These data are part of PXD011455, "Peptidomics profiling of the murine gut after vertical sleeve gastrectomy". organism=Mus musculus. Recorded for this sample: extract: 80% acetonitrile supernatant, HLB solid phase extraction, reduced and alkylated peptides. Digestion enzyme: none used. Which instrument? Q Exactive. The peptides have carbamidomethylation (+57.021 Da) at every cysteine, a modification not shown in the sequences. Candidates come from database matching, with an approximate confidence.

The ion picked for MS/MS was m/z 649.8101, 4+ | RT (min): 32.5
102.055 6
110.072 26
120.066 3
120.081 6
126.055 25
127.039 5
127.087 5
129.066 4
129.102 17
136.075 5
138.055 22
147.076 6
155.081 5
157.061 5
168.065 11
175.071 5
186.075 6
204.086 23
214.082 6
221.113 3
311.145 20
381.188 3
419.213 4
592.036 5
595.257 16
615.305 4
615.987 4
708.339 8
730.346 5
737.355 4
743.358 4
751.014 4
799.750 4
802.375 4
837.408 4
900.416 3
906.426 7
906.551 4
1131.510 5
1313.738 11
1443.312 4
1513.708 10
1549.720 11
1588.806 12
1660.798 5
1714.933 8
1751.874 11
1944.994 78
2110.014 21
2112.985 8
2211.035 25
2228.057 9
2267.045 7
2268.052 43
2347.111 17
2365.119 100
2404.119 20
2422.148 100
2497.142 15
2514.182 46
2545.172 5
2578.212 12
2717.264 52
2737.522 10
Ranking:
  SSGPGTNEDLEQRQFNKLGSASHH - probable, 90%
Calculated monoisotopic mass: 2595.2062 Da
Explained intensity: 46%
Backbone bonds with an ion: 8 of 23
Protein match: Gastrin (Gast, P48757)
Position in protein: 33-56
Organism: Mus musculus
Precursor neutral mass: 2595.211 Da
Peak annotations:
* 102.055 = immonium E
* 110.072 = immonium H
* 120.081 = immonium F
* 127.087 = internal GP-28
* 147.076 = a2
* 155.081 = internal GP
* 157.061 = b2-18
* 175.071 = b2
* 214.082 = b3-18
* 592.036 = y21^4
* 595.257 = y6
* 708.339 = y7
* 1751.874 = y15
* 2110.014 = y18
* 2211.035 = y19
* 2268.052 = y20
* 2347.111 = y21-18
* 2365.119 = y21
* 2404.119 = y22-18
* 2422.148 = y22